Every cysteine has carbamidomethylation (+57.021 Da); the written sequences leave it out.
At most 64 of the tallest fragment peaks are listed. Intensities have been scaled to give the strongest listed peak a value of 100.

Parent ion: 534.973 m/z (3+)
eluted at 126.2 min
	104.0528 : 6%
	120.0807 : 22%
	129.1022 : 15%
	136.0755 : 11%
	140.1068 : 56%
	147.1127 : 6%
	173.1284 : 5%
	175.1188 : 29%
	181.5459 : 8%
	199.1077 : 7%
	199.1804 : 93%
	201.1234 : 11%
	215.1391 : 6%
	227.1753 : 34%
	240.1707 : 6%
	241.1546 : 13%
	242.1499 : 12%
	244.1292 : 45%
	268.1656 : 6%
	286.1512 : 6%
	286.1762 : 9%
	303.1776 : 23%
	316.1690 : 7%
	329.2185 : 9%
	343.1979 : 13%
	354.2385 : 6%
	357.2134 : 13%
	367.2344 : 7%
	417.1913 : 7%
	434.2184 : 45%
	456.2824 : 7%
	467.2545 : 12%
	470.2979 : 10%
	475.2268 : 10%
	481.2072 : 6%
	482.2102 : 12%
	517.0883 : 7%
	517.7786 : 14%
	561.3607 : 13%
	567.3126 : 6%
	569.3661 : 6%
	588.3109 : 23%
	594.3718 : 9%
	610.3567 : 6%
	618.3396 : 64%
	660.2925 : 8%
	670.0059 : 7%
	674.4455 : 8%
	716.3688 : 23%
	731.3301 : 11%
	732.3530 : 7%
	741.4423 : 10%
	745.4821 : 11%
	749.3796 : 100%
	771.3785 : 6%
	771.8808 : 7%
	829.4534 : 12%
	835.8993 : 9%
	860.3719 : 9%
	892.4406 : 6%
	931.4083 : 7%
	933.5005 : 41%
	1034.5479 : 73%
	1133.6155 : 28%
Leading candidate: ILSGVVTK(prop)MK(prop)MQR (confidence 90%)
Modified residues: propionylation on K8 and propionylation on K10; Formula: C70H127N19O19S2; Calculated monoisotopic mass: 1601.8997 Da; Cleavages seen: 9 of 12; Protein: Small ribosomal subunit protein uS17 (RPS11, P62280); Neutral mass: 1601.897 Da; Residues the ladder does not order: S3-V5
Labelled peaks:
104.0528 imm(M)
173.1284 LS-28 internal
175.1188 y1
199.1804 a2
201.1234 LS internal
227.1753 b2
244.1292 SGV internal
268.1656 TK(prop)-18 internal
286.1512 y2-17
286.1762 TK(prop) internal
303.1776 y2
316.1690 K(prop)M internal
343.1979 SGVV internal
357.2134 LSGV internal
417.1913 y3-17
434.2184 y3
467.2545 y6(2+)
470.2979 b5
517.7786 y7(2+)
567.3126 y8(2+)
569.3661 b6
618.3396 y4
732.3530 y5-17
749.3796 y5
933.5005 y6
1034.5479 y7
1133.6155 y8

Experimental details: The study covers Escherichia coli and Homo sapiens. Sample details: strain: A549; material: cells; treatment: 4% formaldehyde fixation; dose: 1 mM labeling reagent; time: 30 min labeling; medium: Ham's F-12K with 10% FBS. Cleaved with trypsin. Spectra were acquired by HCD fragmentation; the instrument was Orbitrap Eclipse.